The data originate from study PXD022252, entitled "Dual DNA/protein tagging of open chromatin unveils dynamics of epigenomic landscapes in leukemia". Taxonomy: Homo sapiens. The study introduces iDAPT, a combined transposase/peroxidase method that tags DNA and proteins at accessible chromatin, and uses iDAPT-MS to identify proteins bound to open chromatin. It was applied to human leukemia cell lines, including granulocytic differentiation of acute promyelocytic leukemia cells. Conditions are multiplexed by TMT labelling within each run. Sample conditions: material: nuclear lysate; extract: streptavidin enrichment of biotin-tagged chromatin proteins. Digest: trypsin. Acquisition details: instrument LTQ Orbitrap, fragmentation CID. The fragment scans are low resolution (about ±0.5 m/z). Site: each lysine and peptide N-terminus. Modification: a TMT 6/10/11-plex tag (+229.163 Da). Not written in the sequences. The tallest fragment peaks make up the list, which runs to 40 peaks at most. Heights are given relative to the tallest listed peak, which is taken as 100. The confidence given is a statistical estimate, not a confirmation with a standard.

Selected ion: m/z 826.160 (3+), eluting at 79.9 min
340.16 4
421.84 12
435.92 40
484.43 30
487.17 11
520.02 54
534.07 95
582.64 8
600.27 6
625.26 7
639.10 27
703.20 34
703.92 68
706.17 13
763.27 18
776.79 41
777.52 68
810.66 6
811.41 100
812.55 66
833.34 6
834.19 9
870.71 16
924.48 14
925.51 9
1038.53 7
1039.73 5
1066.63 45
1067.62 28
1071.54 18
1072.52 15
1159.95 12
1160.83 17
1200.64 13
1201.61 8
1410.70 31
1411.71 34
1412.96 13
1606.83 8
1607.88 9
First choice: KGPEPVPLEFIPAQGLLGR
Certainty: very likely, 90%
Molecular formula: C110[13C]8H192N26[15N]2O29 | Calculated monoisotopic mass: 2475.4619 Da | Explained intensity: 69% | Backbone bonds with an ion: 8 of 18 | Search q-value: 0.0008 | Species: Homo sapiens | Neutral mass: 2475.458 Da
Explained peaks:
435.92,b4^2+
484.43,b5^2+
534.07,b6^2+
582.64,b7^2+
625.26,y6-H2O
639.10,b8^2+
703.92,b9^2+
706.17,y13^2+
776.79,b10^2+
811.41,y8
812.55,y8 isotope
833.34,b11^2+
924.48,y9
925.51,y9 isotope
1038.53,a6
1066.63,b6 or b16^2+
1071.54,y10
1072.52,y10 isotope
1200.64,y11
1201.61,y11 isotope
1410.70,y13
1411.71,y13 isotope
1606.83,y15
1607.88,y15 isotope